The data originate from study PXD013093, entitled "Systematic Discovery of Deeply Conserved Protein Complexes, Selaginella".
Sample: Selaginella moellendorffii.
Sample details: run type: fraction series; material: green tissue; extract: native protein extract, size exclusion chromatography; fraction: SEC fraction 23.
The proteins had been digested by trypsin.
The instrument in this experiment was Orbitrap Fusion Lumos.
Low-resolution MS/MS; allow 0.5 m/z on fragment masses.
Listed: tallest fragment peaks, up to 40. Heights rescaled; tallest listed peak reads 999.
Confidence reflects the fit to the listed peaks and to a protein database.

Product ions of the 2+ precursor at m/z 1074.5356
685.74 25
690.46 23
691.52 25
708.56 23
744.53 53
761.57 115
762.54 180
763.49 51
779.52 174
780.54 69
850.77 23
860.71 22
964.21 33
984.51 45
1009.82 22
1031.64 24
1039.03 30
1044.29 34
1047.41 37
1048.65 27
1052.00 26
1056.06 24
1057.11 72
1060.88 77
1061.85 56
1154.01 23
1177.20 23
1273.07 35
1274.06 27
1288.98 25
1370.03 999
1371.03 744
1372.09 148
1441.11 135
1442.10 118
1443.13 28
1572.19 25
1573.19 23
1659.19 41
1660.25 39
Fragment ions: y13++ = 685.74 | b6-H2O+ = 690.46 | b6-NH3+ = 691.52 | b6+ = 708.56 | b7-H2O+ = 761.57 | b7-NH3+ = 762.54 | b7-NH3+ iso1 = 763.49 | b7+ = 779.52 | b7+ iso1 = 780.54 | y8+ = 850.77 | y10+ = 1060.88 | y10+ iso1 = 1061.85 | y12+ = 1273.07 | y12+ iso1 = 1274.06 | y13+ = 1370.03 | y13+ iso1 = 1371.03 | y14+ = 1441.11 | y14+ iso1 = 1442.10 | y15+ = 1572.19 | y15+ iso1 = 1573.19 | y16+ = 1659.19 | y16+ iso1 = 1660.25
Rank 1: FENVSMAPPDPILGVSEAFK (fairly high)
PTMs: none
Formula: C98H150N22O30S
Error: -2.0 ppm
Bonds covered: 7 of 19
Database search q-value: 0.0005
Observed mass: 2147.057 Da
Order taken from the database: F1-V4, P9-D10, P11-I12, L13-K20